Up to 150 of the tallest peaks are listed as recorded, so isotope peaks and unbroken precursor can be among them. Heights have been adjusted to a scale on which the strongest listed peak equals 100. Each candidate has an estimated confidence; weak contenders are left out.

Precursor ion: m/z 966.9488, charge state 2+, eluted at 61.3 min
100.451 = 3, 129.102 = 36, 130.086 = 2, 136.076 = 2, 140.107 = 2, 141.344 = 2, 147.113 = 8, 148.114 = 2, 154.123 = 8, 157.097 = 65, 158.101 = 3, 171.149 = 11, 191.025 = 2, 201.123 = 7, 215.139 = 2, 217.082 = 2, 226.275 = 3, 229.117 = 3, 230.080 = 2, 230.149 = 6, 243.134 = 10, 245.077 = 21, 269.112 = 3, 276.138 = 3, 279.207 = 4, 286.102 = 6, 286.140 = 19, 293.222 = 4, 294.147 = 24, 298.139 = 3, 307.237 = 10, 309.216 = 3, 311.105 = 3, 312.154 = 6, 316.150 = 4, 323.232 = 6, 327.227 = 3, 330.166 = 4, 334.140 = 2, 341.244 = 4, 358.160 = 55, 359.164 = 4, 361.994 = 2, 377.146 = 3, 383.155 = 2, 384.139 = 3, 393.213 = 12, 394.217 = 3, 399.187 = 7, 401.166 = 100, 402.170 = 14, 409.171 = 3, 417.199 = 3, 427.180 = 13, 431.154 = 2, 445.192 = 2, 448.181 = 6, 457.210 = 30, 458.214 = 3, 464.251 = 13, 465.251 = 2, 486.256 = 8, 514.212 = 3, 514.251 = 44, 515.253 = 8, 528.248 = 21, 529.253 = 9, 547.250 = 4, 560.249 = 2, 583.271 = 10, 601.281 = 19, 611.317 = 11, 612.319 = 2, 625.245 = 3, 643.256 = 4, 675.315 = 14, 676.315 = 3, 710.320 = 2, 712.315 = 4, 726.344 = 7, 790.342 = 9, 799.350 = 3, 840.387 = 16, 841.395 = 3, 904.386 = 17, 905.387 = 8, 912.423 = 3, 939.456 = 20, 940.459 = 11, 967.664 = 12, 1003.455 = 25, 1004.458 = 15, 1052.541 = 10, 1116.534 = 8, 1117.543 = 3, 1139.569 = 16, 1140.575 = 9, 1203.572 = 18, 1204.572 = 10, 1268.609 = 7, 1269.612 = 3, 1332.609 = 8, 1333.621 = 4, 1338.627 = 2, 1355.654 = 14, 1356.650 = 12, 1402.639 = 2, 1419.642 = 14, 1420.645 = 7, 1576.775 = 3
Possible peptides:
  (carb)-LEDLSESIVNDFAYM(ox)K	good, 90%
PTMs: carbamylation on the N-terminus and oxidation on M15; Formula: C84H129N19O31S; Monoisotopic mass: 1931.8823 Da; Precursor mass error: +0.4 ppm; Matched intensity: 86%; Backbone bonds with an ion: 15 of 15; Protein match: Transmembrane emp24 domain-containing protein 10 (Tmed10, Q9D1D4); Location: 154-169; Protein's organism: Mus musculus; Precursor neutral mass: 1931.883 Da; Order not fixed by the main ion series: none
Peaks accounted for:
ion	m/z
a1	129.10
y1-NH3	130.09
immonium Y	136.08
y1	147.11
y1 iso1	148.11
b1	157.10
b1 iso1	158.10
internal LS	201.12
internal SE	217.08
internal DL	229.12
y2-CH4SO	230.15
internal ED	245.08
y2-H2O	276.14
b2	286.14
y2	294.15
internal DLS-H2O	298.14
internal YM(ox)	311.11
internal LSE-H2O	312.15
internal DLS	316.15
internal LSE	330.17
internal DFA	334.14
internal EDL	358.16
internal EDL iso1	359.16
internal NDF	377.15
b3-H2O	383.16
y3-CH4SO	393.21
y3-CH4SO iso1	394.22
b3	401.17
b3 iso1	402.17
internal LSES	417.20
internal EDLS	445.19
internal NDFA	448.18
y3	457.21
y3 iso1	458.21
y4-CH4SO	464.25
y4-CH4SO iso1	465.25
a4	486.26
b4	514.25
b4 iso1	515.25
y4	528.25
y4 iso1	529.25
b5-H2O	583.27
b5	601.28
y5-CH4SO	611.32
y5-CH4SO iso1	612.32
y5	675.32
y5 iso1	676.32
y12++	710.32
b6-H2O	712.32
y6-CH4SO	726.34
y6	790.34
b7-H2O	799.35
y7-CH4SO	840.39
y7-CH4SO iso1	841.40
y7	904.39
y7 iso1	905.39
b8-H2O	912.42
y8-CH4SO	939.46
y8-CH4SO iso1	940.46
y8	1003.46
y8 iso1	1004.46
y9-CH4SO	1052.54
y9	1116.53
y9 iso1	1117.54
y10-CH4SO	1139.57
y10-CH4SO iso1	1140.58
y10	1203.57
y10 iso1	1204.57
y11-CH4SO	1268.61
y11-CH4SO iso1	1269.61
y11	1332.61
y11 iso1	1333.62
y12-CH4SO	1355.65
y12-CH4SO iso1	1356.65
y12	1419.64
y12 iso1	1420.65

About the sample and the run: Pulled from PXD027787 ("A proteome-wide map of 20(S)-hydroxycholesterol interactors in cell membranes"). Sample source (organism): Mus musculus. Biotinylated probe pulldowns from NIH3T3 cell lysates; on-bead reduction, alkylation and trypsin digestion; C18 stage-tip desalting; TMT6/TMT10 labelling or label-free; Orbitrap Eclipse with real-time search and Q Exactive HF. Conditions of this sample: strain: NIH3T3; material: cell lysate; extract: biotinylated 20(S)-hydroxycholesterol probe pulldown. Proteolytic enzyme: trypsin. Fragmented by HCD.